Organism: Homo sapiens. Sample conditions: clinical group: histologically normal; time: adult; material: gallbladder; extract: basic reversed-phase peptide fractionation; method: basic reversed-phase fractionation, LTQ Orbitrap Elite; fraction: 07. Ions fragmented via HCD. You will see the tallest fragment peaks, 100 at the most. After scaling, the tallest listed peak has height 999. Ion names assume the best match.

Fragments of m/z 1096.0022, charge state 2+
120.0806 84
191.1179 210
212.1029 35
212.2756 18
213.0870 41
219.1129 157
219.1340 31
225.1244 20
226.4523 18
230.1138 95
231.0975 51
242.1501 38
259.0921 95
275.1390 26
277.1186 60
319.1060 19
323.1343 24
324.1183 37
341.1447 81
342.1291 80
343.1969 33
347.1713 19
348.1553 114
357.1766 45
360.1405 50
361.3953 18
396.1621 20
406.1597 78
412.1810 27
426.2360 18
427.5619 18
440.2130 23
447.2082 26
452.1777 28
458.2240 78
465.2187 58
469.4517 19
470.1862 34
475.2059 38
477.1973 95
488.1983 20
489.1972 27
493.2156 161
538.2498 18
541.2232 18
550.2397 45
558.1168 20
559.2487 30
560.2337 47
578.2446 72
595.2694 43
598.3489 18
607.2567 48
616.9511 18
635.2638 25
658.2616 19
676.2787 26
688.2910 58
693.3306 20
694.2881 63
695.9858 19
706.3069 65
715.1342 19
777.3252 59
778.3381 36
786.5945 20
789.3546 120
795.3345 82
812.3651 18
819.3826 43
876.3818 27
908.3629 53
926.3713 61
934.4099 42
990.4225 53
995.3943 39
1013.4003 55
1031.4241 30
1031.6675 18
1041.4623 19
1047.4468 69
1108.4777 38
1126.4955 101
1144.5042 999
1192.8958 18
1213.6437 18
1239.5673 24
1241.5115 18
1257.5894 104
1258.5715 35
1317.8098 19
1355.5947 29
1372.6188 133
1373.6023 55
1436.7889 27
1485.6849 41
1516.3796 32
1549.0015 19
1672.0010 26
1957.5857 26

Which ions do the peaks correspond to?
219.1340 [y2 +SL]; 538.2498 [y5 +STM]; 595.2694 [y6 +G]; 789.3546 [y8 +HG]; 876.3818 [y9 +S]; 990.4225 [y11 +GG]; 1047.4468 [y12 +G]; 1144.5042 [y13 +P]; 1257.5894 [y14 +I]; 1372.6188 [y15 +D]; 1485.6849 [y16 +I]; 219.1129 [b2 +AF]; 348.1553 [b3 +E]; 477.1973 [b4 +E]; 578.2446 [b5 +T]; 706.3069 [b6 +Q]; 819.3826 [b7 +I]; 934.4099 [b8 +D]; 1258.5715 [b12]; 1126.4955 [y13-H2O]; 1239.5673 [y14-H2O]; 560.2337 [b5-H2O]; 688.2910 [b6-H2O]; 191.1179 [a2]; 212.1029 [internal PGG]; 213.0870 [internal ET-H2O]; 230.1138 [internal TQ]; 231.0975 [internal ET]; 242.1501 [internal QI]; 259.0921 [internal EE]; 277.1186 [internal FE]; 342.1291 [internal EET-H2O]; 343.1969 [internal TQI]; 357.1766 [internal QID]; 360.1405 [internal EET]; 406.1597 [internal FEE]; 458.2240 [internal TQID]; 488.1983 [internal EETQ]; 493.2156 [internal PGGGSH]; 120.0806 [imm. F]

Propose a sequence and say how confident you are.
AFEETQIDIPGGGSHGGSTMSL, probability 99%

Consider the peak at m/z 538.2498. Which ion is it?
That's y5 at m/z 538.2498, in other words the last 5 residues (STMSL), charge 1+.

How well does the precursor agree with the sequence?
From the calculated m/z, 1096.0022, an error of 0.0 ppm follows.

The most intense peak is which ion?
At m/z 1144.5042 the ion is y13, which denotes the last 13 residues (PGGGSHGGSTMSL), charge 1+.

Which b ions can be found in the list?
b2, b3, b4, b5, b6, b7, b8 and b12.